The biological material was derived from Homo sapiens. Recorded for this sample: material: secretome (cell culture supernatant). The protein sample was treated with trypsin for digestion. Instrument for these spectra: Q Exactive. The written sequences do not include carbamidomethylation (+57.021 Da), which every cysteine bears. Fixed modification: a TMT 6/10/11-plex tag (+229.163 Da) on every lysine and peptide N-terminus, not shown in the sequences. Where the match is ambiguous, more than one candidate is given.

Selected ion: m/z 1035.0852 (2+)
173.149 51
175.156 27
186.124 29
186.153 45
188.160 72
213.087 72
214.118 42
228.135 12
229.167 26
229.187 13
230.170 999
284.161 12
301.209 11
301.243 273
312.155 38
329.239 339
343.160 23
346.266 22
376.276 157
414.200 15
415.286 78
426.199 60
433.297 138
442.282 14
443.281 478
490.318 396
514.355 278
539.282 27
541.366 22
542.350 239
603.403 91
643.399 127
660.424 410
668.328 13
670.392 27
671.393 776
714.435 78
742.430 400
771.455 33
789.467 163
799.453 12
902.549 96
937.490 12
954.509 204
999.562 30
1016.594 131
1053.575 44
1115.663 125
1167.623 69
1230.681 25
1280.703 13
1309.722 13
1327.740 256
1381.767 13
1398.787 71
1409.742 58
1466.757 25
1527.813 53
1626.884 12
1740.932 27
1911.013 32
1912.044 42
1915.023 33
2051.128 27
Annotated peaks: 230.170 = whole tag, 671.393 = b4, 443.281 = b2, 660.424 = y5, 742.430 = b5, 490.318 = y3, 329.239 = b1, 514.355 = a3, 301.243 = a1, 1327.740 = y11, 542.350 = b3, 954.509 = b7, 789.467 = y6, 376.276 = y1, 433.297 = y2, 1016.594 = y8, 643.399 = y5-NH3, 1115.663 = y9, 902.549 = y7, 603.403 = y4, 714.435 = a5, 415.286 = a2, 213.087 = PD internal, 1398.787 = y12, 1167.623 = b9, 426.199 = PDVN internal, 1409.742 = b11, 1527.813 = y13, 1053.575 = b8, 214.118 = NV internal, 312.155 = PDV internal, 771.455 = y6-H2O, 999.562 = y8-NH3, 186.124 = NV-CO internal, 539.282 = PDVNL internal, 1740.932 = y15, 1466.757 = b12, 1230.681 = y10, 343.160 = NVE internal, 414.200 = NVEA internal, 1309.722 = y11-H2O, 1280.703 = b10, 668.328 = PDVNLE internal, 228.135 = NL internal, 937.490 = b7-NH3, 1626.884 = y14
Ranked matches:
1. VNVEAPDVNLEGLGGK 0.99
Molecular formula: C85[13C]8H155N21[15N]2O29
Theoretical neutral mass: 2068.1570 Da
Precursor error: -0.6 ppm
Explained intensity: 93%
Bond coverage: 15 of 15
Source protein: Neuroblast differentiation-associated protein AHNAK (AHNAK, Q09666)
Residues: 664-679
Taxon: Homo sapiens